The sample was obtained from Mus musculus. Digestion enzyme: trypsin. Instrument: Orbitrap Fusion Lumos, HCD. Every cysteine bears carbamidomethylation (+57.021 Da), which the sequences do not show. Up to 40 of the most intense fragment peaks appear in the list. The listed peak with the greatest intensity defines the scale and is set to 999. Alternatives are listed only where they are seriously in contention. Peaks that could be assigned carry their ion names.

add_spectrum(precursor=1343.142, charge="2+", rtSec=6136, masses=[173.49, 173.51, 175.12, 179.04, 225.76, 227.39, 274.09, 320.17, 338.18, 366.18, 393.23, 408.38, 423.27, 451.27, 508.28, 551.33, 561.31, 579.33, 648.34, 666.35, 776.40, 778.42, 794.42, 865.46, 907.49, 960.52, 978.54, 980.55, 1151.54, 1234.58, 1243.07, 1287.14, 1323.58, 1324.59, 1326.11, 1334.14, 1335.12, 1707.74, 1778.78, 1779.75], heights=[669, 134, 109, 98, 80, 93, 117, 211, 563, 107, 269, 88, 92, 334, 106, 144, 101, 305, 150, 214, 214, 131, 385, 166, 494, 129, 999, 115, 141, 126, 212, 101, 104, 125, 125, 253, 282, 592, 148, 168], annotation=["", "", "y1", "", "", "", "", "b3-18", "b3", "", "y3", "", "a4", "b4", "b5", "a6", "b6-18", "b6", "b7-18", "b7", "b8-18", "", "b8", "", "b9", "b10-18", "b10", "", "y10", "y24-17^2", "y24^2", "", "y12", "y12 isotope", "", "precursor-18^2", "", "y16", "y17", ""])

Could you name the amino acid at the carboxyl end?
R, that is, arginine.

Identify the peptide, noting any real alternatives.
#1 LSHLGASQLAPTGEGDELSGQEDAFR, probability 99%

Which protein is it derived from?
Nitric oxide synthase, inducible (Nos2, P29477), residues 639 to 664.